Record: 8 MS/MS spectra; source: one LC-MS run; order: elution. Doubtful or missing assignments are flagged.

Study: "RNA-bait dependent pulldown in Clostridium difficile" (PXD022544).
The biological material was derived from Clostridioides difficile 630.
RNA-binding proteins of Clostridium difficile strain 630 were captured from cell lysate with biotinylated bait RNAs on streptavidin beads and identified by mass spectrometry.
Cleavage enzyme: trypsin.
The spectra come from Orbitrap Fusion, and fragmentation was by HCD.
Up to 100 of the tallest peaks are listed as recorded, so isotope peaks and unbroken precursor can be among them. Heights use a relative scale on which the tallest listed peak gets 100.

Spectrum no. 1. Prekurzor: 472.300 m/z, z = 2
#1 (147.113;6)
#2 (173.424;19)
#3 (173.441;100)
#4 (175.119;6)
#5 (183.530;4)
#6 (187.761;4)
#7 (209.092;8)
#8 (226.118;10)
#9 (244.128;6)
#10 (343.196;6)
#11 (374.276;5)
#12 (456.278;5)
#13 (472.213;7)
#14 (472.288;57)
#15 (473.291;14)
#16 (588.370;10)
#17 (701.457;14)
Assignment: NKLVDKVK
Chance of being right: 90%
Formula: C42H78N12O12; Protein match: Riboflavin biosynthesis protein RibD (ribD, Q186Q7); Stretches of unproven order: N1-K2, V4-D5, K6-V7
Fragment matches:
* 147.113 = y1 +K
* 374.276 = y3 +KV
* 588.370 = y5 +VD
* 701.457 = y6 +L
* 226.118 = b2-NH3
* 343.196 = int. VDK
* 456.278 = int. KLVD

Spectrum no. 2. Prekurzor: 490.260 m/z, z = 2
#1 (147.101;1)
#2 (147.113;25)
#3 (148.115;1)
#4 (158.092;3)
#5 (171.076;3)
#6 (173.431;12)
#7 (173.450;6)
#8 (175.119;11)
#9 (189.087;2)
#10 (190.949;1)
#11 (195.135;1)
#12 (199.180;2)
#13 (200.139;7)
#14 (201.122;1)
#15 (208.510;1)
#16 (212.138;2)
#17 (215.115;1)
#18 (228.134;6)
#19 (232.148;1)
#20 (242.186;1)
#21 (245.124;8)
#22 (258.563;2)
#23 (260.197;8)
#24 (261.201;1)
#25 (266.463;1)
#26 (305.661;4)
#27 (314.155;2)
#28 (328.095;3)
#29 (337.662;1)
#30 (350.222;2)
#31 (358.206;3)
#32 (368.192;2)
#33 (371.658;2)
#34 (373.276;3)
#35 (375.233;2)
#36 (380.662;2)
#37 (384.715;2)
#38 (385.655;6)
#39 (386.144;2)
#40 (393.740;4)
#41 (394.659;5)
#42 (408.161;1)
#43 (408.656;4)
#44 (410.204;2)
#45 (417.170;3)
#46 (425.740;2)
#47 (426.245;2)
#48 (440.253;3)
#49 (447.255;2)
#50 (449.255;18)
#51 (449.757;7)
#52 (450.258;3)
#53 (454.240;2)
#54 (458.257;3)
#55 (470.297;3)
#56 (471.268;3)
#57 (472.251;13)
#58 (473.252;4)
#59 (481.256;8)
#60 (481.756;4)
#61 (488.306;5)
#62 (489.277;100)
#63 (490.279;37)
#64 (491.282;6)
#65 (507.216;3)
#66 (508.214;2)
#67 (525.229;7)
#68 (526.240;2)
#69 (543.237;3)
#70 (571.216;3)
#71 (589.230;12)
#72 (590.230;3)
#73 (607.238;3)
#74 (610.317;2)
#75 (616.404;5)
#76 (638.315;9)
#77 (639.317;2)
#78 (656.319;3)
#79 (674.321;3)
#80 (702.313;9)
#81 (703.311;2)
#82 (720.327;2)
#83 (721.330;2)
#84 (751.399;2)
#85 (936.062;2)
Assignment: ESM[Oxidation]KDIIK
Chance of being right: 95%
Formula: C41H74N10O15S; Protein match: GTP 3',8-cyclase (moaA, Q186S0); Stretches of unproven order: S2-M3
Fragment matches:
* 147.113 = y1 +K
* 260.197 = y2 +I
* 373.276 = y3 +I
* 488.306 = y4 +D
* 616.404 = y5 +K
* 425.740 = y7²⁺ +SM[Oxidation]
* 607.238 = b5
* 720.327 = b6 +I
* 242.186 = y2-H2O
* 470.297 = y4-H2O
* 393.740 = y7-CH4SO²⁺
* 543.237 = b5-CH4SO
* 589.230 = b5-H2O
* 702.313 = b6-H2O
* 189.087 = a2
* 458.257 = parent-CH4SO²⁺
* 481.256 = parent-H2O²⁺
* 148.115 = y1+i
* 261.201 = y2+i
* 426.245 = y7²⁺+i
* 481.756 = parent-H2O²⁺+i
* 590.230 = b5-H2O+i
* 703.311 = b6-H2O+i
* 721.330 = b6+i

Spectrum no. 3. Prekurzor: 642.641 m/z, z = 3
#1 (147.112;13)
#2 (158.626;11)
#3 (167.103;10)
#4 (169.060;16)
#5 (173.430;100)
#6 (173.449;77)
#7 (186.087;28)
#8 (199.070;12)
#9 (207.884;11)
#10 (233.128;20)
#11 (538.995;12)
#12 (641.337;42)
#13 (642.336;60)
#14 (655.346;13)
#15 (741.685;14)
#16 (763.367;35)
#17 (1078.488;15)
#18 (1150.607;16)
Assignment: ANQSPYDSSETTKEQIK
Chance of being right: 90%
Formula: C80H128N22O33; Protein match: Bifunctional carbon monoxide dehydrogenase/acetyl-CoA synthase, accessory protein (CD630_07170, Q189R3); Stretches of unproven order: A1-N2, Q3-S4, P5-D7, S8-I16
Fragment matches:
* 147.112 = y1 +K
* 1150.607 = y10
* 763.367 = y13²⁺ +PYD
* 186.087 = b2 +AN
* 169.060 = b2-NH3

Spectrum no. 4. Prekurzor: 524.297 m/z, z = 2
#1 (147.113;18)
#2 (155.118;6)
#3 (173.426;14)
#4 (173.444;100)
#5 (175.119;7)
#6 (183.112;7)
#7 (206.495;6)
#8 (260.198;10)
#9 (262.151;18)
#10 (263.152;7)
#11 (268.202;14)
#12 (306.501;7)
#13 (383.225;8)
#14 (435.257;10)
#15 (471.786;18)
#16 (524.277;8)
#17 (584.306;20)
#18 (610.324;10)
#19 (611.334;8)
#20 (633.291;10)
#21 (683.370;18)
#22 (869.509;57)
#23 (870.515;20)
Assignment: no peptide assigned

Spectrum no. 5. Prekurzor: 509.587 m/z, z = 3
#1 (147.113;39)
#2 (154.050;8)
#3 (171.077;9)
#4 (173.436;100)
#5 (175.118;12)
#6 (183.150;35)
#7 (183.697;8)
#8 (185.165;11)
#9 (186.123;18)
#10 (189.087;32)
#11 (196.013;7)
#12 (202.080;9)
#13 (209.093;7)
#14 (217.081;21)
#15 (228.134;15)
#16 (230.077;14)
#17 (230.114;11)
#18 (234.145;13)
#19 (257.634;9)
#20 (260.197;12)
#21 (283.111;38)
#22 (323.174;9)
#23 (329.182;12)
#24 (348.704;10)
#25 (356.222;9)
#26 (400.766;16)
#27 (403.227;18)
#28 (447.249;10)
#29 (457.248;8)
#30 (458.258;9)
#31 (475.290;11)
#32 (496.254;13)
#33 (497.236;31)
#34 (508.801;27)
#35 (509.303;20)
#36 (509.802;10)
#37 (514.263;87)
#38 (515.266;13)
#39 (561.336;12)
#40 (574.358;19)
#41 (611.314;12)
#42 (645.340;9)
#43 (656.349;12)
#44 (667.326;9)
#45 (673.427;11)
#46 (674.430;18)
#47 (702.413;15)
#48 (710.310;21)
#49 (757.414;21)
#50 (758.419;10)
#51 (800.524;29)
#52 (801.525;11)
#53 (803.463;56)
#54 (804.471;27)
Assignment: no reliable match

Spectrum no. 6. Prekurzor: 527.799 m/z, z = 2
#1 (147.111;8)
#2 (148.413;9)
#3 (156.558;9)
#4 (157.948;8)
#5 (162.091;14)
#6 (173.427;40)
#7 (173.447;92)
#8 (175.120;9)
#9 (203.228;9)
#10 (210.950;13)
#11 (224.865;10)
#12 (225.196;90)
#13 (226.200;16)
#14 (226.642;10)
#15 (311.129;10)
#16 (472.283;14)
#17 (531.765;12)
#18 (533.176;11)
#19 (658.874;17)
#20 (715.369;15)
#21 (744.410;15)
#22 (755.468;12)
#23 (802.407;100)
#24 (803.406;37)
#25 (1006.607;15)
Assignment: unassigned

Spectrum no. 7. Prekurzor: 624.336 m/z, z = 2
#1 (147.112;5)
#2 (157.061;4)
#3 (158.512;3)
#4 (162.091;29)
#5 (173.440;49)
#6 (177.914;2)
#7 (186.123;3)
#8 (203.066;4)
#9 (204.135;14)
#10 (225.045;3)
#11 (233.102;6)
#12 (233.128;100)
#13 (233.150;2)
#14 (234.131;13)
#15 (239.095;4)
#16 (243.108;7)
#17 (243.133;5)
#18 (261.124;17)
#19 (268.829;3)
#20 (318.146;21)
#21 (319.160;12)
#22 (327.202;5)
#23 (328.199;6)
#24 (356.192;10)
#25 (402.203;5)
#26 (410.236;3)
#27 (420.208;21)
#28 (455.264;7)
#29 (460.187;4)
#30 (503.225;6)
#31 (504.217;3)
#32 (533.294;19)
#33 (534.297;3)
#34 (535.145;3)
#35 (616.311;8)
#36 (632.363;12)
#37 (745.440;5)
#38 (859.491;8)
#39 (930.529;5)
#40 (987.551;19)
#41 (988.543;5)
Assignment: [Acetyl]-MSKNIDLISGK
Chance of being right: 80%
Fragment matches:
* 147.112 = y1 +K
* 204.135 = y2 +G
* 632.363 = y6
* 745.440 = y7 +I
* 859.491 = y8 +N
* 503.225 = b4
* 616.311 = b5 +I
* 186.123 = y2-H2O

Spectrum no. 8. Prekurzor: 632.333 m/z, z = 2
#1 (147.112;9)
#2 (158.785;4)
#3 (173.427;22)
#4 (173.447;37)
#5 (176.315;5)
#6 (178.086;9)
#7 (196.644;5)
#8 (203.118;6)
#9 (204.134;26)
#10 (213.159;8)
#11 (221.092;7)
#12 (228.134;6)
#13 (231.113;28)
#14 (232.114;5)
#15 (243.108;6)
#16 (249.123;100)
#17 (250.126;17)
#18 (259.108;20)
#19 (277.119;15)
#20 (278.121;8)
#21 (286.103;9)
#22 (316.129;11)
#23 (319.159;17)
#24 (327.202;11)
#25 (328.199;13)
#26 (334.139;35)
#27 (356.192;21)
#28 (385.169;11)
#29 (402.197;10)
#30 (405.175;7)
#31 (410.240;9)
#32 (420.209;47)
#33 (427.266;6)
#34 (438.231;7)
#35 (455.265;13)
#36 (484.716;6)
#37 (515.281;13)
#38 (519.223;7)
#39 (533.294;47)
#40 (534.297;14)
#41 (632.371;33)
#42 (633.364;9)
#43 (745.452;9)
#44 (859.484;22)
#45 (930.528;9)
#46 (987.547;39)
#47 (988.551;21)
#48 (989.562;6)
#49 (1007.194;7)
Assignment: no reliable match